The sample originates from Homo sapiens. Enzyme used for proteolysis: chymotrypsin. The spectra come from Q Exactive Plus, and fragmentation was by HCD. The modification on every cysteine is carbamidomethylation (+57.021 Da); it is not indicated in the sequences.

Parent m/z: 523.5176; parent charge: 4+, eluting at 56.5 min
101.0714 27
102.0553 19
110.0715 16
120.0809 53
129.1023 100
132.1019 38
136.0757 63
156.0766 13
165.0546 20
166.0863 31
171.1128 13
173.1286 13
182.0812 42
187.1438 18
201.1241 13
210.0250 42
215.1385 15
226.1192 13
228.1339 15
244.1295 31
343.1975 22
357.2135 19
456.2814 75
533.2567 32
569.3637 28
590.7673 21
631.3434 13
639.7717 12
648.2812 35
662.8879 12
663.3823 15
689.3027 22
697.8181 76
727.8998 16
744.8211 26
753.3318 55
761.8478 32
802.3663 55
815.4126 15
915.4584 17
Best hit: KDVLLQVDDERRNAEQY
Chance of being right: 99%
Calculated monoisotopic mass: 2090.0392 Da; Explained intensity: 53%; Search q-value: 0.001; Protein's organism: Homo sapiens; Residues the ladder does not order: K1-D2, E10-Q16
Peak annotations: 101.0714 = immonium Q; 102.0553 = immonium E; 136.0757 = immonium Y; 182.0812 = y1; 226.1192 = b2-H2O; 228.1339 = int QV; 244.1295 = b2; 343.1975 = b3; 456.2814 = b4; 533.2567 = y8^2; 569.3637 = b5; 590.7673 = y9^2; 639.7717 = y10-NH3^2; 648.2812 = y10^2; 689.3027 = y11-NH3^2; 697.8181 = y11^2; 753.3318 = y12-NH3^2; 761.8478 = y12^2; 915.4584 = y15-H2O^2